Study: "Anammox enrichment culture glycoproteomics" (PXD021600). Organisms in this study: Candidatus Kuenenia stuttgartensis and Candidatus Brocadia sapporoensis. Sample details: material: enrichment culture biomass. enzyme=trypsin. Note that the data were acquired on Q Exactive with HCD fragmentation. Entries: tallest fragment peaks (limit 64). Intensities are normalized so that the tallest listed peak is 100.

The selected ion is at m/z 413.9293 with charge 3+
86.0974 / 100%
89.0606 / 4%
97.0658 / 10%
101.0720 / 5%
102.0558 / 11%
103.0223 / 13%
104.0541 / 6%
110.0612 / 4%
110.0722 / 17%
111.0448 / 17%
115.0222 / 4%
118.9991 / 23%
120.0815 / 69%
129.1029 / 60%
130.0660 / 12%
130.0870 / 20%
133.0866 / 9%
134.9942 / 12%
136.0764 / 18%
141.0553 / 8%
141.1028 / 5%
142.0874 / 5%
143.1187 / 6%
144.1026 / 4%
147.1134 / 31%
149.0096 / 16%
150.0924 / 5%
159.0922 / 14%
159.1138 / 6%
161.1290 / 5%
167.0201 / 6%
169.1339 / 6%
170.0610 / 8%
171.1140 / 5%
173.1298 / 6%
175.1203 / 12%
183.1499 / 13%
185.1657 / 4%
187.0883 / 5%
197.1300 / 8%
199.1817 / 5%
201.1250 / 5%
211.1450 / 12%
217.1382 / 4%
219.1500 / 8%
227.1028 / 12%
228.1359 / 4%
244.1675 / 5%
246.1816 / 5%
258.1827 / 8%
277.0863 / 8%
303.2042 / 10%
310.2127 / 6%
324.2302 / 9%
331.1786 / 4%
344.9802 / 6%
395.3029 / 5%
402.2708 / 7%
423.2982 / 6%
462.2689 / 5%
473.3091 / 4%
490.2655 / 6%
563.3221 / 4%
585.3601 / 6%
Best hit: VPIILSGSAVGVK
Posterior probability: 99%
PTMs: none | Formula: C57H102N14O16 | Precursor error: +5.0 ppm | Explained intensity: 38% | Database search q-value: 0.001 | From protein: Large ribosomal subunit protein bL25 (RplY, Q1Q7H1) | Position in protein: 103-115 | Organism: Kuenenia stuttgartiensis | Observed mass: 1238.766 Da | Order not shown by the fragments: V1-P2, L5-S8
Identified fragments: y1 at 147.11, y2 at 246.18, y3 at 303.20, y4 at 402.27, y5 at 473.31, b2 at 197.13, b3 at 310.21, b4 at 423.30, y1-H2O at 129.10, y1-NH3 at 130.09, a2 at 169.13, a4 at 395.30, int(AVG) at 228.14, int(PII) at 324.23, immonium L/I at 86.10